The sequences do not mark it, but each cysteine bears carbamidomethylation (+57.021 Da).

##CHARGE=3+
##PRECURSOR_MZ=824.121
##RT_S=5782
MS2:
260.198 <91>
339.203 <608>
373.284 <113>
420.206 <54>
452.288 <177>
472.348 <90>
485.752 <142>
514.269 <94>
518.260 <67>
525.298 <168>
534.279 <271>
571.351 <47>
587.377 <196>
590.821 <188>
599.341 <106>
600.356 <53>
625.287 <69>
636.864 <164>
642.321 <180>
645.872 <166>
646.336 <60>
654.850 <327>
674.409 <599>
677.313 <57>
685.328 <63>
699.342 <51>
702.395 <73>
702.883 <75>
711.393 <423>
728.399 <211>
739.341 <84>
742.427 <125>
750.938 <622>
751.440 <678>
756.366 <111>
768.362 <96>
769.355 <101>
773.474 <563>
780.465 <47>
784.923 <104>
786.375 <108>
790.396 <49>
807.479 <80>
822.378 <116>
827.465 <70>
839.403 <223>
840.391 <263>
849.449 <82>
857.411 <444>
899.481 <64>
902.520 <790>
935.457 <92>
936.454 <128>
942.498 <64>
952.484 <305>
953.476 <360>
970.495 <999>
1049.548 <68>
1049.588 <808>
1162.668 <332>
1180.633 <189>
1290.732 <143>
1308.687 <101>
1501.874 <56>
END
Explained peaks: 534.279 y8++ | 1180.633 y9 +L | 590.821 y9++ | 1308.687 y10 +Q | 654.850 y10++ | 711.393 y11++ +L | 849.449 b7 | 1049.588 b9 +SL | 525.298 b9++ | 1162.668 b10 +L | 1290.732 b11 +Q | 645.872 b11++ | 702.395 b12++ +L | 899.481 b15++ +EQH | 1049.548 y8-H2O | 646.336 y10-NH3++ | 702.883 y11-NH3++ | 636.864 b11-H2O++
Top hit: NVLKEHQSLLQLEQHELQKR [90%]
PTMs: none
Monoisotopic mass: 2469.3452 Da
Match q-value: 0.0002
Measured neutral mass: 2469.341 Da

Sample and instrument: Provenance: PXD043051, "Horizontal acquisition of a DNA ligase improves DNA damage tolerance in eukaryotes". Biological source: Adineta vaga. The sample: material: whole animal soluble protein extract. The sample was digested using trypsin. MS instrument: timsTOF Pro.